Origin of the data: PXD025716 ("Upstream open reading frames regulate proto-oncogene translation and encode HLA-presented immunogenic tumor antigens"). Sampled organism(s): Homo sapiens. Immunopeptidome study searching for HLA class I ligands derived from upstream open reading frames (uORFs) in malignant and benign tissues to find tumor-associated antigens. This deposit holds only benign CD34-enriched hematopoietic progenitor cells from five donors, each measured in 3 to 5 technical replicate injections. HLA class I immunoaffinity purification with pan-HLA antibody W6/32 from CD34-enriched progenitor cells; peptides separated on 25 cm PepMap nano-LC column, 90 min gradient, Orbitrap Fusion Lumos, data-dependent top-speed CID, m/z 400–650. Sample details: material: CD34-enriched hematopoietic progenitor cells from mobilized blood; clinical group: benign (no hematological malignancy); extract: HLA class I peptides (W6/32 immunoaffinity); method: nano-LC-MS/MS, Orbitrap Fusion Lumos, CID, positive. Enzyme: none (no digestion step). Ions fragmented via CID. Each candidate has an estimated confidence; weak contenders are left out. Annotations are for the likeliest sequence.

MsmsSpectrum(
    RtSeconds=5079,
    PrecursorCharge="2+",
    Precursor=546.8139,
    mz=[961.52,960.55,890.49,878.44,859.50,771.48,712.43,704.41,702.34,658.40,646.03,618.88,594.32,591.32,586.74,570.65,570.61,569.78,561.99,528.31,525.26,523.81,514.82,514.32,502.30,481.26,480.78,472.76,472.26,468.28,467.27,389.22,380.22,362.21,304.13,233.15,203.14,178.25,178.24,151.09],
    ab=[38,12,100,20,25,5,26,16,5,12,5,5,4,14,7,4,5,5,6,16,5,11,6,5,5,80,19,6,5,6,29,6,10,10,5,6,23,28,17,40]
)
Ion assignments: 203.14 [y2+] | 304.13 [b3-H2O+] | 389.22 [y3+] | 472.26 [b8-H2O++] | 472.76 [b8-H2O++ isotope] | 481.26 [b8++] | 502.30 [y4+] | 591.32 [b5+] | 658.40 [y5+] | 704.41 [b6+] | 771.48 [y6+] | 890.49 [b7+] | 961.52 [b8+]
Top hit: ASYLRLWAL
Est. probability: 99%
Close rivals: none found
PTMs: none | Formula: C53H81N13O12 | Precursor mass error: +0.4 ppm | Matched intensity: 49% | Bond coverage: 6 of 8 | Neutral mass: 1091.613 Da | Order taken from the database: A1-Y3
Probable second peptide in the scan: RLIESLFTI, 2+, precursor 546.33. Ions: 233.15 [y2+] | 380.22 [y3+] | 712.43 [b6+] | 859.50 [b7+] | 960.55 [b8+]